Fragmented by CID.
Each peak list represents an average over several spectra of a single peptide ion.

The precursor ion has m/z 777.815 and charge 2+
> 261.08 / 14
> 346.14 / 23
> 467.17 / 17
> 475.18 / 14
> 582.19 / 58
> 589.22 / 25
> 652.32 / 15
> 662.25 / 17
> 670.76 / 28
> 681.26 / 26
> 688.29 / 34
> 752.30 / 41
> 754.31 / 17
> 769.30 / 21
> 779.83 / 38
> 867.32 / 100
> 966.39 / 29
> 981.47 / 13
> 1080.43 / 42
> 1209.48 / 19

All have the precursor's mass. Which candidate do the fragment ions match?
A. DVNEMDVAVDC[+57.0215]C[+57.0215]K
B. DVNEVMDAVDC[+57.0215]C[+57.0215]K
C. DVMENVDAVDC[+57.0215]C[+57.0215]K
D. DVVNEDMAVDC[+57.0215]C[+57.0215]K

C = DVMENVDAVDC[+57.0215]C[+57.0215]K. Looking at matched b and y ions, we get 7 for A, 7 for B, 12 for C and 5 for D.

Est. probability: 0.99
Matched peaks:
467.17  y3
582.19  y4
681.26  y5
752.30  y6
867.32  y7
966.39  y8
1080.43  y9
670.76  y11^2
346.14  b3
475.18  b4
589.22  b5
688.29  b6
662.25  y11-NH3^2
261.08  internal-ME